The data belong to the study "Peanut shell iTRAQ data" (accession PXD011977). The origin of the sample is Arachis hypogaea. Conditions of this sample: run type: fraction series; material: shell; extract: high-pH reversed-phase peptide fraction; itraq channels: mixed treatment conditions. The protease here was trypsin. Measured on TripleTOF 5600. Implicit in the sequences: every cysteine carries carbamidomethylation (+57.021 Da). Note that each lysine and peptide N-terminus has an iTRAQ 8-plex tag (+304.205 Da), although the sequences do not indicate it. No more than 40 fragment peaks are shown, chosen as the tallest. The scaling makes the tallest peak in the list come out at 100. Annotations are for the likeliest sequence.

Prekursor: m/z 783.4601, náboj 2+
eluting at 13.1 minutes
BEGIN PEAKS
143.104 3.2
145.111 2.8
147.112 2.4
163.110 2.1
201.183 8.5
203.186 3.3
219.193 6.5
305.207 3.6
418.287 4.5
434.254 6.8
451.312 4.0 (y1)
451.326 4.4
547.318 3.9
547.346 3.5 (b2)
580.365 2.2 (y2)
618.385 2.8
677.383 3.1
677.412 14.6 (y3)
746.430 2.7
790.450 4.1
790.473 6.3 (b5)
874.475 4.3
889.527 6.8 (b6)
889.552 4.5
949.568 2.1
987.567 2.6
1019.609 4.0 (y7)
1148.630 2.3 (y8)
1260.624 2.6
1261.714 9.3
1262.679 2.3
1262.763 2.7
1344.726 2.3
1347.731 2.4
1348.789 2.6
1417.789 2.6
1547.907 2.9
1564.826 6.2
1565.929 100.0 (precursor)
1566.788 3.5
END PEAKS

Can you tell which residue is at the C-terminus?
It is lysine (K).

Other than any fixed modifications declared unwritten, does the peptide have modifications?
No reportable modification.

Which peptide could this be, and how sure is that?
LETAAVPEK
Est. probability: 99%

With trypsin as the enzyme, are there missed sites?
None were missed.

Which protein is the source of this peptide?
Uncharacterized protein (Ahy_A09g045038, A0A445BLD8), residues 491 to 499; the same sequence is also encoded elsewhere (other genes: 2).

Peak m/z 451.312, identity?
At m/z 451.312 the ion is y1, which denotes the last residue (K), charge 1+.

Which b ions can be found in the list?
b2, b5 and b6.